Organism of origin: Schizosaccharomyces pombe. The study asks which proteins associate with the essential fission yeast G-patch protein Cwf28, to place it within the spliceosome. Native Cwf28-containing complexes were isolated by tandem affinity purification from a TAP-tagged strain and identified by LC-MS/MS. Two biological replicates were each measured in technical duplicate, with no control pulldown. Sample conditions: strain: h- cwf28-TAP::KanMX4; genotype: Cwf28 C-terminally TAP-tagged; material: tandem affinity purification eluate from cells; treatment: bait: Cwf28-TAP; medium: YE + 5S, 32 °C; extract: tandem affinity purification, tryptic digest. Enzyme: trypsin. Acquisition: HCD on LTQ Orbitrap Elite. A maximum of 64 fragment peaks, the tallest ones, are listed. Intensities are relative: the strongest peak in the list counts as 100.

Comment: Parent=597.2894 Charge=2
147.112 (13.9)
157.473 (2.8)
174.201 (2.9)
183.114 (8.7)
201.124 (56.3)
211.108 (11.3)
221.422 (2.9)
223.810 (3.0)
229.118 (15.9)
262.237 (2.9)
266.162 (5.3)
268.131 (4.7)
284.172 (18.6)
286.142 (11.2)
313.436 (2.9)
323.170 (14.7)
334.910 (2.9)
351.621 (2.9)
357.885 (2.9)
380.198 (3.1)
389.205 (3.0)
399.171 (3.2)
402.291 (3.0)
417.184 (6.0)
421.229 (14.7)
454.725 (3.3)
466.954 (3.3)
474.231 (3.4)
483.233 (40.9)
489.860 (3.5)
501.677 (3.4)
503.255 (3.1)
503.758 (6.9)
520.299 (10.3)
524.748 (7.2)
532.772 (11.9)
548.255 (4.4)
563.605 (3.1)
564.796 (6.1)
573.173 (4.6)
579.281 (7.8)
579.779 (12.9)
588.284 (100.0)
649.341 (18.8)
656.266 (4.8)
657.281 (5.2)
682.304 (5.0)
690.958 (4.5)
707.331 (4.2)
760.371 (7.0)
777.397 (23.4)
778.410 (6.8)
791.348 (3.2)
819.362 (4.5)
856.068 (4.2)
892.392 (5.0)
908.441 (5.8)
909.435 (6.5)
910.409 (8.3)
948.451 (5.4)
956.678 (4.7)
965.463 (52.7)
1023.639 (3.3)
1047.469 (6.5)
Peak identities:
588.28,precursor-H2O++
201.12,a2
965.46,y8
483.23,y8++
777.40,y6
649.34,y5
284.17,y2
229.12,b2
421.23,y3
147.11,y1
532.77,y9++
211.11,b2-H2O
286.14,b3
520.30,y4
910.41,b8
760.37,y6-NH3
1047.47,b9
417.18,b4
908.44,y7
266.16,y2-H2O
892.39,b8-H2O
656.27,b6-H2O
268.13,b3-H2O
474.23,y8-H2O++
454.73,y7++
399.17,b4-H2O
380.20,y6-H2O++
389.21,y6++
ID: EVGMQEVHHK
P(correct): 0.99
Alternatives: n/a
Molecular formula: C50H80N16O16S | Calculated monoisotopic mass: 1192.5659 Da | Error: -1.4 ppm | Bond coverage: 9 of 9 | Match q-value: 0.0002 | Taxon: Schizosaccharomyces pombe | Order not shown by the fragments: none